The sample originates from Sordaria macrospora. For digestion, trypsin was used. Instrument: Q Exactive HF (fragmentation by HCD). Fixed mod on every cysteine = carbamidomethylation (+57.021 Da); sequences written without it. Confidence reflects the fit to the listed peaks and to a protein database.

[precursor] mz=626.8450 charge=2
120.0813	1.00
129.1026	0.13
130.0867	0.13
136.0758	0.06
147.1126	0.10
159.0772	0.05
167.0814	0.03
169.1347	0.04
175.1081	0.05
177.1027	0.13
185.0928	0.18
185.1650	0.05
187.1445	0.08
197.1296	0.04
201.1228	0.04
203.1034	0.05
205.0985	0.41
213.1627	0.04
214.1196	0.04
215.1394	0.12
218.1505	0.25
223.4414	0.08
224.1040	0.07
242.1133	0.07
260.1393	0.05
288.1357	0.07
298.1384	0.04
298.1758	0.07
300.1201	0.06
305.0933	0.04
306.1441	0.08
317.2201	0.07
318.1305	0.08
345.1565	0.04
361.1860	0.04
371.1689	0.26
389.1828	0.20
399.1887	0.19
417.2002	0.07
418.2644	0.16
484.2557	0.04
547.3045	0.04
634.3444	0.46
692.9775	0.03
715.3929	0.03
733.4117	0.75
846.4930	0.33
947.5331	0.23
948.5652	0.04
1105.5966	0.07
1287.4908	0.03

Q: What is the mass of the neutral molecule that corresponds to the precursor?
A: It is 1251.675 Da, since (m/z − 1.00728) × 2 gives that value.

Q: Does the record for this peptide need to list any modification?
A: None to report.

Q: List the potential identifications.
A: FGTTIVSETVAK (confidence 99%)

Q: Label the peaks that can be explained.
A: 120.0813 [immonium F] | 129.1026 [y1-H2O] | 130.0867 [y1-NH3] | 147.1126 [y1] | 159.0772 [GT internal] | 175.1081 [TT-CO internal] | 177.1027 [a2] | 185.0928 [TT-H2O internal] | 187.1445 [TI-CO internal] | 197.1296 [TI-H2O internal] | 201.1228 [y2-NH3] | 203.1034 [TT internal] | 205.0985 [b2] | 215.1394 [TI internal] | 218.1505 [y2] | 288.1357 [b3-H2O] | 300.1201 [SET-H2O internal] | 306.1441 [b3] | 317.2201 [y3] | 318.1305 [SET internal] | 389.1828 [b4-H2O] | 417.2002 [VSET internal] | 418.2644 [y4] | 547.3045 [y5] | 634.3444 [y6] | 715.3929 [y7-H2O] | 733.4117 [y7] | 846.4930 [y8] | 947.5331 [y9] | 1105.5966 [y11]

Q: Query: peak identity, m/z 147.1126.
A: The peak at m/z 147.1126 is y1: the last residue (K), charge 1+.

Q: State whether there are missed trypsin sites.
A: None were missed.